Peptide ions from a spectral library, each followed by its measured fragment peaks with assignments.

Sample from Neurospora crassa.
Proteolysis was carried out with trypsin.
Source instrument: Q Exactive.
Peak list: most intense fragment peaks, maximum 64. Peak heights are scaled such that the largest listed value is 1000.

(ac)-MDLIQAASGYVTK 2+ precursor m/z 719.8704
101.072 | 211 imm(Q)
102.056 | 95
104.053 | 170 imm(M)
110.072 | 343
120.081 | 781
129.066 | 91
129.103 | 585 y1-H2O
130.066 | 83
130.087 | 239 y1-NH3
131.118 | 84
133.043 | 95
136.076 | 542 imm(Y)
146.064 | 164 a1
147.113 | 415 y1
155.082 | 82
159.092 | 217
173.129 | 83 internal VT-CO
174.059 | 543 b1
175.120 | 293
183.114 | 90 internal VT-H2O
183.150 | 101
184.074 | 646
185.166 | 111
187.145 | 100
197.129 | 89
199.182 | 140
200.104 | 103 internal QA
200.141 | 97
201.124 | 480 internal VT
211.144 | 87
215.139 | 122
226.119 | 97
228.135 | 180
229.118 | 212 internal DL
230.151 | 119 y2-H2O
233.165 | 103
234.124 | 171
235.121 | 90
242.150 | 232 internal IQ
248.161 | 528 y2
254.150 | 109
262.119 | 154
289.086 | 1000 b2
308.124 | 131 internal SGY
347.230 | 239 y3
351.167 | 155
361.188 | 150
374.175 | 555 a3
379.161 | 128 internal ASGY
380.157 | 192
398.167 | 112
402.170 | 950 b3
407.192 | 90 internal SGYV
510.292 | 97 y4
515.256 | 230 b4
533.238 | 84
561.236 | 87
567.318 | 160 y5
654.349 | 198 y6
725.384 | 229 y7
796.421 | 315 y8
907.456 | 264 y9-NH3
924.482 | 142 y9
1037.556 | 113 y10
Estimated confidence: very likely

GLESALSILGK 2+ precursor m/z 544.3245
102.056 | 105 imm(E)
103.055 | 29
110.072 | 81
120.081 | 701
129.103 | 184 y1-H2O
130.087 | 92 y1-NH3
131.118 | 327
143.118 | 1000 a2
147.113 | 85 y1
157.134 | 123
171.077 | 30
171.114 | 335 b2
173.128 | 129
175.119 | 186
185.129 | 43
185.165 | 28
186.124 | 29 y2-H2O
187.108 | 100 y2-NH3
197.130 | 31
199.071 | 81
199.181 | 34
200.140 | 38
201.124 | 168
204.135 | 271 y2
208.098 | 40
213.088 | 45
214.154 | 45
215.103 | 31
215.140 | 27
225.124 | 171
233.165 | 118
242.151 | 403
254.152 | 27
272.162 | 32 a3
296.198 | 99 internal LSI-H2O
300.156 | 27 b3
305.161 | 69
311.172 | 41
314.208 | 32 internal LSI
317.220 | 261 y3
322.188 | 811
326.172 | 71
329.146 | 26
329.182 | 27
341.182 | 112
359.195 | 38 internal SALS
424.257 | 27
430.302 | 68 y4
441.197 | 32
452.213 | 91
454.268 | 40
470.224 | 39
517.239 | 103
517.334 | 225 y5
534.270 | 151
630.418 | 121 y6
701.453 | 42 y7
734.387 | 220
788.495 | 144 y8
789.487 | 28
829.470 | 41
847.469 | 515
917.525 | 75 y9
958.497 | 36
Estimated confidence: near certain

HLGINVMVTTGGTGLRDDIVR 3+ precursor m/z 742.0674
102.055 | 75
104.053 | 69 imm(M)
110.072 | 1000 imm(H)
120.081 | 196
129.103 | 391
130.087 | 75
136.076 | 252
138.067 | 84
141.103 | 82
143.118 | 70
147.113 | 120
159.114 | 91
169.098 | 108
171.077 | 75
175.120 | 385 y1
178.134 | 144
184.074 | 69
185.093 | 68 internal TT-H2O
186.124 | 194 internal NV-CO
187.108 | 123
201.124 | 137 internal VT
203.085 | 93
203.103 | 139 internal TT
213.088 | 96
214.119 | 126 internal NV
223.156 | 812 a2
227.176 | 84
228.135 | 69 internal IN
231.098 | 206
248.161 | 253
251.151 | 698 b2
258.109 | 98
270.146 | 156
272.173 | 162
285.157 | 145 internal GIN
290.162 | 142 b3-H2O
294.181 | 73
300.119 | 87
308.172 | 95 b3
318.129 | 100
363.189 | 100
381.178 | 82
384.223 | 73 internal GINV
387.273 | 308 y3
399.188 | 73
417.203 | 88
502.302 | 178 y4
510.257 | 96
597.289 | 265
634.365 | 66 b6
710.374 | 199
730.402 | 93 y14^2+
781.412 | 142
795.917 | 137 y15^2+
845.453 | 101 y16^2+
852.445 | 152
902.475 | 159 y17^2+
959.009 | 66 y18^2+
967.478 | 329
987.529 | 536 y19^2+
1044.067 | 181 y20^2+
1066.542 | 177
1067.529 | 74
1343.695 | 86 y13-NH3
Estimated confidence: near certain